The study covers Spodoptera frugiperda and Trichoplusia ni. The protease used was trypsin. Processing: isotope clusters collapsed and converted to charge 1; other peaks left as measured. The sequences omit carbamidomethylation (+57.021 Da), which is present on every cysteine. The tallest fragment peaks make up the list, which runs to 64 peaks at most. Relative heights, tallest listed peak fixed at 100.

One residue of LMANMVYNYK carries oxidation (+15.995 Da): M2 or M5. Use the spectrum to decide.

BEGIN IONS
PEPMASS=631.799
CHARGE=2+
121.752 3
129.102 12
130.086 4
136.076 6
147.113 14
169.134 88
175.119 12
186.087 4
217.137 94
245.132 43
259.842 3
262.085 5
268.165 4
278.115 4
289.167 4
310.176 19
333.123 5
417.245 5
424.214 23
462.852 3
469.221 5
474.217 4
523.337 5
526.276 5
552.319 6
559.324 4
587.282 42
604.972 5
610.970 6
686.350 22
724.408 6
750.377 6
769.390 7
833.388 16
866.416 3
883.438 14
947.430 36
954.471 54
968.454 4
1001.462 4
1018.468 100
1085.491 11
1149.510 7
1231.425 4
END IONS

The peptide is LMANM(ox)VYNYK; the site is M5. The fragment evidence, b2 at 245.132, y7 at 947.430 and y8 at 1018.468, agrees with M5 but not with M2.

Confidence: 99%
Explained peaks:
y1	147.11
y2	310.18
y3	424.21
y4	587.28
y5	686.35
y6	833.39
y7	947.43
y7++	474.22
y8	1018.47
y9	1149.51
b2	245.13
y1-H2O	129.10
y1-NH3	130.09
y6-CH4SO	769.39
y8-CH4SO	954.47
a2	217.14
int. AN	186.09
int. NM(ox)	262.09
int. YN	278.12
int. ANM(ox)	333.12
immonium Y	136.08